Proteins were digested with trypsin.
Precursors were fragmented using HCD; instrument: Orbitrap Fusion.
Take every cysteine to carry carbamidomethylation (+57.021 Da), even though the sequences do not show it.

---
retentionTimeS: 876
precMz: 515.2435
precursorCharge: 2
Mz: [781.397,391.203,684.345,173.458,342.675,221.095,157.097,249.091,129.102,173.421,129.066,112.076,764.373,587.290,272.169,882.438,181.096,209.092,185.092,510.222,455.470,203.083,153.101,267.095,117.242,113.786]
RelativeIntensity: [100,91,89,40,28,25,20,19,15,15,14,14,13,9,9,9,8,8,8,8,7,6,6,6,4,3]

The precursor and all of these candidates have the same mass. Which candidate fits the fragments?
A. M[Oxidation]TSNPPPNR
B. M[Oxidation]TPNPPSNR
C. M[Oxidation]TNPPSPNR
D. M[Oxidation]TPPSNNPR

Result: D, M[Oxidation]TPPSNNPR.

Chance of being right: 0.99
Fragment ions: 781.397 [y7] | 391.203 [y7^2+] | 684.345 [y6] | 342.675 [y6^2+] | 221.095 [a2] | 249.091 [b2] | 764.373 [y7-NH3] | 587.290 [y5] | 272.169 [y2] | 882.438 [y8] | 185.092 [b2-CH4SO]